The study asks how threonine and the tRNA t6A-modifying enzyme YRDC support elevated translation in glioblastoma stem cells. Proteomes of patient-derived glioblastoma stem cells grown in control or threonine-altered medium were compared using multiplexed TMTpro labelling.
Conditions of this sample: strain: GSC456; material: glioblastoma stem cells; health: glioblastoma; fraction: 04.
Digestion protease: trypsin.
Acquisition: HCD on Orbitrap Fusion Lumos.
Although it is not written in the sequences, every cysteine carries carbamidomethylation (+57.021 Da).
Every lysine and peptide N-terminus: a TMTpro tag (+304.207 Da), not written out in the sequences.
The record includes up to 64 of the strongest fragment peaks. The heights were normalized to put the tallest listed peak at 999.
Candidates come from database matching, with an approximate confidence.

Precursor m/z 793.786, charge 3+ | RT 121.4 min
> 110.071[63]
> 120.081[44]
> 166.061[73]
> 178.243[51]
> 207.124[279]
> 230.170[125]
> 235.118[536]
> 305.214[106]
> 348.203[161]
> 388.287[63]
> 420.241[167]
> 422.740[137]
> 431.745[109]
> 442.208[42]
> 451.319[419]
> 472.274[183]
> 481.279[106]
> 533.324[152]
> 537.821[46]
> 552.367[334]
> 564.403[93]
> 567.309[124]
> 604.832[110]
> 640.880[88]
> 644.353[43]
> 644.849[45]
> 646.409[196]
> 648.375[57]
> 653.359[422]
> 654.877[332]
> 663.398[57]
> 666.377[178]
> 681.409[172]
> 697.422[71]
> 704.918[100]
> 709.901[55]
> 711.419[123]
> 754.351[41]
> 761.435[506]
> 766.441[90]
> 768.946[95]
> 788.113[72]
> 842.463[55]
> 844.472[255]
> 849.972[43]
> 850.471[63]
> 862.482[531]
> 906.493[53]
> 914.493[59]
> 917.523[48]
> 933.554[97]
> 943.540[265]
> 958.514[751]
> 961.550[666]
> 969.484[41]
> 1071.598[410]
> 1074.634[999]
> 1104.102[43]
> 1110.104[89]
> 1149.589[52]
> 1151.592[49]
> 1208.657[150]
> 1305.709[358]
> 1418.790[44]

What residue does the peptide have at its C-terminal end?
Lysine, K.

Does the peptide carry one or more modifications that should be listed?
Negative.

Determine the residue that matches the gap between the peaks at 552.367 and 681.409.
The residue matching the gap of 129.042 is glutamate (E), residue mass 129.043.

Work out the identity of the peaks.
- y1, 451.319
- y2, 552.367
- y3, 681.409
- y5, 958.514
- y6, 1071.598
- y7, 1208.657
- y7 2+, 604.832
- y8, 1305.709
- y8 2+, 653.359
- y9, 1418.790
- y9 2+, 709.901
- b1, 420.241
- b2, 533.324
- b3, 646.409
- b4, 761.435
- b5, 862.482
- b6, 961.550
- b7, 1074.634
- b9 2+, 654.877
- b10 2+, 711.419
- b12 2+, 849.972
- b13 2+, 914.493
- y3-H2O, 663.398
- y8-H2O 2+, 644.353
- y8-NH3 2+, 644.849
- b5-H2O, 844.472
- b6-H2O, 943.540
- a6, 933.554
- prec-NH3 3+, 788.113
- int. PH-CO, 207.124
- int. PH, 235.118
- int. LPH, 348.203
- int. PHLYNE, 754.351
- imm(H), 110.071
- whole tag, 305.214
- b12 2+ M+1, 850.471

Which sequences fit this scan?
{"DLLDTVLPHLYNETK": "very high"}

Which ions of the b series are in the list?
b1, b2, b3, b4, b5, b6, b7, b9, b10, b12 and b13.

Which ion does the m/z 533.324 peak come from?
m/z 533.324 = b2; the first 2 residues (DL), charge 1+.